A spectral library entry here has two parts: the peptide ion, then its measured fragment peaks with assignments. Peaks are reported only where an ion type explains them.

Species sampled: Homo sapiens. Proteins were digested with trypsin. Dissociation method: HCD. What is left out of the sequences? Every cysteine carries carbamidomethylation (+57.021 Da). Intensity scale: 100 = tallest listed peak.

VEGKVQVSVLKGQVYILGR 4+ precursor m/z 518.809
175.118	32	y1
201.122	45	a2
229.117	25	b2
345.223	25	y3
396.225	19	b4-H2O
414.230	9	b4
458.307	26	y4
621.370	43	y5
666.902	11	y12(2+)
716.428	10	y13(2+)
720.433	27	y6
829.993	9	y15(2+)
905.521	100	y8
1033.604	29	y9
1146.684	19	y10
Estimated probability: 0.99

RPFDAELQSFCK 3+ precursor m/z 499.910
101.072	14	Imm-Q
102.056	23	Imm-E
120.081	34	Imm-F
129.102	24	y1-H2O
130.086	14	y1-NH3
133.043	29	Imm-C(cam)
147.113	20	y1
201.087	4	int AE
207.113	9	int SF-CO
235.106	4	int SF
242.151	7	int LQ
254.161	10	b2
289.132	10	y2-H2O
290.115	8	y2-NH3
307.143	55	y2
308.106	4	int FC
326.149	6	y5-H2O(2+)
345.156	4	int QSF-H2O
363.165	5	int QSF
395.141	4	int SFC
401.228	7	b3
454.211	16	y3
498.247	4	b4-H2O
516.257	78	b4
541.244	36	y4
587.294	47	b5
651.291	11	y5-H2O
652.277	31	y5-NH3
669.303	12	y5
671.317	10	y11(2+)
688.342	42	a6
698.329	7	b6-H2O
716.337	100	b6
782.389	6	y6
801.427	10	a7
829.424	9	b7
Estimated probability: 0.99